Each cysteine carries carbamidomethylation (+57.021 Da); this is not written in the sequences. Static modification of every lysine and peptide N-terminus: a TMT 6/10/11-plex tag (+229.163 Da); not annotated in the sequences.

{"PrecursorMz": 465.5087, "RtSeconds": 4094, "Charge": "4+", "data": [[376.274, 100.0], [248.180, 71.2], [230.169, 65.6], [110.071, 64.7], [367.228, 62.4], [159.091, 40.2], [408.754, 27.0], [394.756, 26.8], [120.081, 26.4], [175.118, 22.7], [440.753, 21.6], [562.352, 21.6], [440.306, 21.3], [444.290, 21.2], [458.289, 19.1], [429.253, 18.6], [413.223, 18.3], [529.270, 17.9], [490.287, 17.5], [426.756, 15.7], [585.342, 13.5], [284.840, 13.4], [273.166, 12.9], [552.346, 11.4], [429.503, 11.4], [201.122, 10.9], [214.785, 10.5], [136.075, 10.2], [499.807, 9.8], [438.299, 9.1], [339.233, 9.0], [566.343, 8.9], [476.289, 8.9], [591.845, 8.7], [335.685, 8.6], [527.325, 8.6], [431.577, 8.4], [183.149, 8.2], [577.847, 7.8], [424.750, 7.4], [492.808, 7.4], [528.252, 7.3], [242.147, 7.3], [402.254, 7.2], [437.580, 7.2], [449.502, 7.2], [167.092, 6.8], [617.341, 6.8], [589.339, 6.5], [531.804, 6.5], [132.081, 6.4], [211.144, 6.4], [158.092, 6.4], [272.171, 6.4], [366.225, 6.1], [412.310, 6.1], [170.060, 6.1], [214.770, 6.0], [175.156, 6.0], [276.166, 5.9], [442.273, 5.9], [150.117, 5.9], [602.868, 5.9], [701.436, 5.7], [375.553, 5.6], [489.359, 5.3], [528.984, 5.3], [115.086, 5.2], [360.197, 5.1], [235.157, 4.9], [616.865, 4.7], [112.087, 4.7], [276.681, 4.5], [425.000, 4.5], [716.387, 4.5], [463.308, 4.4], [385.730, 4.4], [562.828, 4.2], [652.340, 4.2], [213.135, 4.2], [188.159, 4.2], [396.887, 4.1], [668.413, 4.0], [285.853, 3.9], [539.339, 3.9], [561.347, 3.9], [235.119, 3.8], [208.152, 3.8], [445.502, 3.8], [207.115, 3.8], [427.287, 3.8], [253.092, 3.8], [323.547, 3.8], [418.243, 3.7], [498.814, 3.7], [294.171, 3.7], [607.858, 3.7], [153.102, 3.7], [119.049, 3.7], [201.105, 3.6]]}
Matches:
* M[Oxidation]RHPLVM[Oxidation]GNWK | fairly high, 90%
Monoisotopic mass: 1858.0112 Da
Bonds covered: 5 of 10
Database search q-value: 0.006
Ion assignments: y1 (376.27), y2 (562.35), b3++ (335.69), b5++ (440.75), b5+++ (294.17), b6++ (490.29), y2-NH3++ (273.17), y4-NH3 (716.39), int LVM[Oxidation] (360.20), H immonium (110.07), R-NH3 immonium (112.09), W immonium (159.09), cleaved tag (230.17)

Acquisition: The digestion used trypsin.